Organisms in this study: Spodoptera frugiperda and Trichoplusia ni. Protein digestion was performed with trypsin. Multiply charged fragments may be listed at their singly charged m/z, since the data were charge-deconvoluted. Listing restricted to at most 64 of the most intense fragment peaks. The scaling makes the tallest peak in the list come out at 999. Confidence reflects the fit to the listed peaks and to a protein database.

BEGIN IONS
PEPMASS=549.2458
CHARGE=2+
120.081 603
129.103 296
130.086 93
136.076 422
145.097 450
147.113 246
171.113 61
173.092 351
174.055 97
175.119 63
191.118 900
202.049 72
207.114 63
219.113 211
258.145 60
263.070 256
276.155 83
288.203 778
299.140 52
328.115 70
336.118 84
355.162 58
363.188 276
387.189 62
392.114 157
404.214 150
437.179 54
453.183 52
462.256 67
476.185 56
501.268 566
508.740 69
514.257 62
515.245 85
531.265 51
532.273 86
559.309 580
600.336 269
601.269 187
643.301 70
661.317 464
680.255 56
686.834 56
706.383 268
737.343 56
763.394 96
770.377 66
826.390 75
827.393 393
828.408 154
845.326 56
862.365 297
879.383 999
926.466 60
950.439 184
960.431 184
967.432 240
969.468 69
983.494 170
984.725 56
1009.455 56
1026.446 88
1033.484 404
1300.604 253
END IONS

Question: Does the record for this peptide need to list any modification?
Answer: Yes, it bears oxidation on M1.

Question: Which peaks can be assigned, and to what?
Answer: y1 = 147.113; y2 = 276.155; y3 = 363.188; y4 = 462.256; y5 = 559.309; y6 = 706.383; y8 = 950.439; b2 = 263.070; b3 = 392.114; y1-H2O = 129.103; y1-NH3 = 130.086; y2-H2O = 258.145; b3-CH4SO = 328.115; imm(F) = 120.081

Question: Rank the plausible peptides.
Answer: M[Oxidation]DEFPVSEK, confident, 99%

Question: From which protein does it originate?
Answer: Myosin-I heavy chain isoform X1 (LOC118275869, A0A9R0EQR9, Spodoptera frugiperda), residues 1491 to 1499; number of other genes with the same peptide: 1.

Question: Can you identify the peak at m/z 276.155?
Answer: The peak at m/z 276.155 belongs to y2, i.e. the last 2 residues (EK), charge 1+.

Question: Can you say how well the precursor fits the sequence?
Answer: Compared with the calculated m/z (549.2446), the error amounts to +2.2 ppm.